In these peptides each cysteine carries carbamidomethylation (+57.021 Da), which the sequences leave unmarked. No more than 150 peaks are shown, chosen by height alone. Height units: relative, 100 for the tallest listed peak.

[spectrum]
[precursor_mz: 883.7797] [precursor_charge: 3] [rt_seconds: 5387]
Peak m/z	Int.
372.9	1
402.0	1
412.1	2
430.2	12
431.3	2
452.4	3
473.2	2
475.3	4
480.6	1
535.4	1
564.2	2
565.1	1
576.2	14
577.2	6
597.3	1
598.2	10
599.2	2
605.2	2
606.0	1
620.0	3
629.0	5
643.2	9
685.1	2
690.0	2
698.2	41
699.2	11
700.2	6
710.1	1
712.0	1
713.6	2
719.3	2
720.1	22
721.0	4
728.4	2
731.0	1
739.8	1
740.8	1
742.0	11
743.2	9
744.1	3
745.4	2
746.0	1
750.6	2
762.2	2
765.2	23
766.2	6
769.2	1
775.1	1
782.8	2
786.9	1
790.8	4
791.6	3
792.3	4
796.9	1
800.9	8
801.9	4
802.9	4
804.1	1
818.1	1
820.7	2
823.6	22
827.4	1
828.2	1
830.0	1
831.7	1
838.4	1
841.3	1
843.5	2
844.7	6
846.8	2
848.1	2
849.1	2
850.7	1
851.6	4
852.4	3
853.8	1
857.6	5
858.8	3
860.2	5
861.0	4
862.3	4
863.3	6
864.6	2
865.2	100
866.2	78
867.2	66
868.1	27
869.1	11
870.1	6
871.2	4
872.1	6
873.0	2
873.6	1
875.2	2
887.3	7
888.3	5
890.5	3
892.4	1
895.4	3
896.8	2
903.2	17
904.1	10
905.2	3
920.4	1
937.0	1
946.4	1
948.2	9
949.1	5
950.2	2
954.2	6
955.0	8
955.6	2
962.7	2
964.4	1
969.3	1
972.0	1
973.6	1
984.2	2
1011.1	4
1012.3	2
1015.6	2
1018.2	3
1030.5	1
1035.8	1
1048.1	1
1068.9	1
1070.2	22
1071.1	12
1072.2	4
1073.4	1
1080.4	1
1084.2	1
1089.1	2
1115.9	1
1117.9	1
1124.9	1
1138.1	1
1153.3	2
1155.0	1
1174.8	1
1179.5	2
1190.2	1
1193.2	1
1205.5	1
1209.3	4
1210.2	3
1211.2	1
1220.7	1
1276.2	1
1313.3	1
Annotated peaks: -
Sequence: unidentified
Neutral mass: 2648.317 Da

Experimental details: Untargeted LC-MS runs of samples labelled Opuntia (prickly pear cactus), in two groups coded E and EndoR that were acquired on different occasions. Protease for the digest: trypsin. Fragmentation: CID. Fragment masses are of low resolution, good to about 0.5 m/z.